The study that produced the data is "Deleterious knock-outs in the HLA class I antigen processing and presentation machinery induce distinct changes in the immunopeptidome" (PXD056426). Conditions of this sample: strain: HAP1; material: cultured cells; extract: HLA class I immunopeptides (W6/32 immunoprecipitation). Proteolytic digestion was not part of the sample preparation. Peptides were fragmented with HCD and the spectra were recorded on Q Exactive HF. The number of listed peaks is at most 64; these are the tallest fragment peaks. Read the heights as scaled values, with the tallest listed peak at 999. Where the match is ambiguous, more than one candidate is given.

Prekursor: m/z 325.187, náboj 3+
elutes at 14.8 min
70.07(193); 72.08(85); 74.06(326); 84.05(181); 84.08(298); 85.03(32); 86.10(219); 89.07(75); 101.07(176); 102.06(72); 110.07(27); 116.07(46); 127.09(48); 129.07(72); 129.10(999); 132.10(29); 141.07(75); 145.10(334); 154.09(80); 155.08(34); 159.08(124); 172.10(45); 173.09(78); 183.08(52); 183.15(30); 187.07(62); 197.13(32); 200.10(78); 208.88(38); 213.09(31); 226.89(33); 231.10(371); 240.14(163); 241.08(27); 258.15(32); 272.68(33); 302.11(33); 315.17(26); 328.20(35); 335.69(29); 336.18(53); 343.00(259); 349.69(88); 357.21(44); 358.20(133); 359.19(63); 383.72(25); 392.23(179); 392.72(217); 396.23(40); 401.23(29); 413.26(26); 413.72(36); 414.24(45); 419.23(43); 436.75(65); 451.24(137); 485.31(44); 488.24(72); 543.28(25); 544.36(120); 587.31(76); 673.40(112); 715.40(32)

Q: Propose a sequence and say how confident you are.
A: TAQEGARKL (99%)

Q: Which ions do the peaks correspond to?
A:
  74.06 a1
  84.05 immonium E-H2O
  84.08 immonium K-NH3
  86.10 immonium L/I
  101.07 immonium Q
  102.06 immonium E
  132.10 y1
  145.10 a2
  155.08 b2-H2O
  173.09 b2
  272.68 y5++
  328.20 y6-H2O++
  392.23 y7-H2O++
  392.72 y7-NH3++
  401.23 y7++
  413.26 internal GARK
  436.75 y8++
  544.36 y5
  673.40 y6

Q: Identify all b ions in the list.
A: b2.

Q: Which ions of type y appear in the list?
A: y1, y5, y6, y7 and y8.

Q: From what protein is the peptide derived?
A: Zinc finger protein 106 (ZNF106, Q9H2Y7), residues 1664 to 1672.

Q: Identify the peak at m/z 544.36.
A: m/z 544.36 is labelled y5, which refers to the last 5 residues (GARKL), charge 1+.